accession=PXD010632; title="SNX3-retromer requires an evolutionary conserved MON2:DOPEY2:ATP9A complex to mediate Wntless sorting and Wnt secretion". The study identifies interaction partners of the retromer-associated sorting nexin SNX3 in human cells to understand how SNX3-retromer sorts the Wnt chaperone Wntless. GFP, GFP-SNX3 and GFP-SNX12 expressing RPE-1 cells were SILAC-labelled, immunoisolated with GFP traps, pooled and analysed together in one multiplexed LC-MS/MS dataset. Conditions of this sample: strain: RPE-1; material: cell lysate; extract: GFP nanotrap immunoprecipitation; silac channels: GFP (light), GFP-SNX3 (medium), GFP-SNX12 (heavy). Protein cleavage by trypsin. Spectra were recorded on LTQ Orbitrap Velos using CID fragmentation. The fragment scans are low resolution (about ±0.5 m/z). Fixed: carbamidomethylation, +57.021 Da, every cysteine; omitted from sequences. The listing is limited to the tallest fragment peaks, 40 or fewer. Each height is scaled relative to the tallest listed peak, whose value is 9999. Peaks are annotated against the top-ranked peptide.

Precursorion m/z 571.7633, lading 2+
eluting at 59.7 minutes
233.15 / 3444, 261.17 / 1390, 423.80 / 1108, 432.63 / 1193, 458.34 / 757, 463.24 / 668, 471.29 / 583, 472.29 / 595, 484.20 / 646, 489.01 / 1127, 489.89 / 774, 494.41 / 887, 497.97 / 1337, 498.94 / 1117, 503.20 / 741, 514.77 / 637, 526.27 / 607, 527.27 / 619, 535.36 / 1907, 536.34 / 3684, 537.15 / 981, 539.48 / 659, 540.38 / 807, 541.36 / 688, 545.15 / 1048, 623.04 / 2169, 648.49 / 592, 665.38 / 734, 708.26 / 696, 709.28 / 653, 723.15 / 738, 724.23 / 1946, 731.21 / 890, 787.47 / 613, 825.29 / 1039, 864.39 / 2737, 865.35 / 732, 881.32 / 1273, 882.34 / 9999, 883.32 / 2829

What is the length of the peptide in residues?
It contains 9 residues.

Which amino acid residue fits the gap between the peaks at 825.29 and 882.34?
gap=57.05; residue=glycine (G); residue mass=57.02

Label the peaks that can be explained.
463.24: y3 +YDR(+10.01)
724.23: y5 +TC
825.29: y6 +T
882.34: y7 +G
261.17: b2 +FL
864.39: y7-18
432.63: y7-18^2
503.20: b5-17
233.15: a2
883.32: y7 isotope

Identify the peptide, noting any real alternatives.
#1 FLGTTCYDR(+10.01) 99%

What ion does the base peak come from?
The m/z 882.34 peak is y7, meaning the last 7 residues (GTTCYDR), charge 1+.

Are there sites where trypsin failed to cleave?
There are none.

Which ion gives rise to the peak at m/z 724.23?
That's y5 at m/z 724.23, in other words the last 5 residues (TCYDR), charge 1+.

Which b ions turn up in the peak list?
b2.